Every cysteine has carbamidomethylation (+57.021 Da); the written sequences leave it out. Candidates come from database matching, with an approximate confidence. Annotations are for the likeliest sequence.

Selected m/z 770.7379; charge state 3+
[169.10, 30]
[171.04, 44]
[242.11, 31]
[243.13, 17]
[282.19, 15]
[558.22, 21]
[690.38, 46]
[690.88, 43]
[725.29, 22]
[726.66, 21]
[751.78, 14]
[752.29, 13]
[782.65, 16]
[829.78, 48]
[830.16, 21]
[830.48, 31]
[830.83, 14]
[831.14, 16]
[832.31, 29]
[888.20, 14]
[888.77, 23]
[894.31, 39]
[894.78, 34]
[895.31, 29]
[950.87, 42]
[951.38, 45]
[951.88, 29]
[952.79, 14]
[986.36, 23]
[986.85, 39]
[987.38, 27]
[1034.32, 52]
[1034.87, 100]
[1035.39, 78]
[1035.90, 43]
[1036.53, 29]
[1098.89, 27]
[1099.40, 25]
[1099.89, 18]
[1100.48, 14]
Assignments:
ion	m/z
y10++	558.22
y13++ +QQM	751.78
y15++ +GV	829.78
y16++ +E	894.31
y17++ +L	951.38
y18++ +A	986.85
y19++ +P	1034.87
y19+++	690.38
y21++ +GA	1098.89
b2+ +LG	171.04
b3+ +A	242.11
Best hit: LGAPALEGVQQMPGFPEGSLRR - 90%
Formula: C101H164N30O30S | Calculated monoisotopic mass: 2309.1950 Da | Precursor mass error: -1.4 ppm | Matched intensity: 37% | Bonds covered: 9 of 21 | Source protein: Protein mab-21-like 4 (MAB21L4, Q08AI8) | Species: Homo sapiens | Measured neutral mass: 2309.192 Da

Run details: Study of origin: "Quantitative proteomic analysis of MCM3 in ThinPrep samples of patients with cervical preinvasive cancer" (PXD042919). Organism: Homo sapiens. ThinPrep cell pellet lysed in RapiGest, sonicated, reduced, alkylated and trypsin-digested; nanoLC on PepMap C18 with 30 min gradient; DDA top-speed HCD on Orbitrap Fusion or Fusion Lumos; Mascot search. Experimental condition: material: cervical cytology cells (ThinPrep liquid-based sample); method: Orbitrap Fusion Lumos, DDA. Proteins were proteolysed with trypsin. Fragment tolerance: 0.5 m/z.